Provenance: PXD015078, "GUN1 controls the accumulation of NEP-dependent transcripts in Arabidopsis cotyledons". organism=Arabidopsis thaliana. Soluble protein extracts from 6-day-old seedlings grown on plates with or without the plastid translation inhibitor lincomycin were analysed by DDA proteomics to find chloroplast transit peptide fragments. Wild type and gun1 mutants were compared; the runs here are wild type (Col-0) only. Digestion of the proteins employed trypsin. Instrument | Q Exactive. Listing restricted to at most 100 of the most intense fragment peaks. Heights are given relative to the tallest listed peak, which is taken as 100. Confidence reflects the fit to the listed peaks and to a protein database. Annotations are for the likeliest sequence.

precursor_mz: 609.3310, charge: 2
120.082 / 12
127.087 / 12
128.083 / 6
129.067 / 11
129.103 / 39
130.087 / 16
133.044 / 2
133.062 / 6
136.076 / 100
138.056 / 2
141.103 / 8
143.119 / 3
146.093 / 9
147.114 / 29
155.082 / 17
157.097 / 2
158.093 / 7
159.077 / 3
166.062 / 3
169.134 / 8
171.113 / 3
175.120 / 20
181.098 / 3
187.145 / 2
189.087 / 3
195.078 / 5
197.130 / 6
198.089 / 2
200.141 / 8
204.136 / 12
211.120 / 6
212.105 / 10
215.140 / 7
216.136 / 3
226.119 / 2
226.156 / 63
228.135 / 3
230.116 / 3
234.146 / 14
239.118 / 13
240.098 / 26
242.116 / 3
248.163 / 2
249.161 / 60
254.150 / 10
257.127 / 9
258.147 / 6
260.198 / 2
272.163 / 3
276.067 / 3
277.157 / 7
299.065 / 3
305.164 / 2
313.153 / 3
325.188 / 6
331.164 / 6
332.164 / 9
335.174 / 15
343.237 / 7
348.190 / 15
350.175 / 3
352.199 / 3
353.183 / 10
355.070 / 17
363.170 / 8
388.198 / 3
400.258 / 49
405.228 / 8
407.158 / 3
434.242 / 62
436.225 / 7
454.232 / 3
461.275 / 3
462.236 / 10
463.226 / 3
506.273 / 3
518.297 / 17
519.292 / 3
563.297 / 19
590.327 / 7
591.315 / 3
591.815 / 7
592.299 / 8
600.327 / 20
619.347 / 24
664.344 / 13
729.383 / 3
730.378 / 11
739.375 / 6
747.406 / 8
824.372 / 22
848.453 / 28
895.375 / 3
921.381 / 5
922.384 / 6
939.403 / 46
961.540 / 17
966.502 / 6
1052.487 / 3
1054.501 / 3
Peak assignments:
129.103,y(1)-H2O
147.114,y(1)
848.453,y(8)
240.098,b(2)-NH3
619.347,y(6)
600.327,parent-H2O++
518.297,y(5)
961.540,y(9)
130.087,y(1)-NH3
348.190,y(3)
234.146,y(2)
239.118,b(2)-H2O
730.378,y(7)-NH3
353.183,b(3)-NH3
254.150,int(TGL-H2O)
257.127,b(2)
747.406,y(7)
739.375,b(7)-H2O
331.164,y(3)-NH3
966.502,b(9)-H2O
454.232,b(4)-NH3
461.275,y(4)
352.199,b(3)-H2O
272.163,int(TGL)
216.136,y(2)-H2O
Best match: QQLTQTGLNSK
Estimated confidence: 99%
Calculated monoisotopic mass: 1216.6412 Da
Precursor error: +5.2 ppm
Share of listed intensity explained: 29%
Bonds covered: 9 of 10
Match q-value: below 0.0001
Measured neutral mass: 1216.647 Da
Residues the ladder does not order: none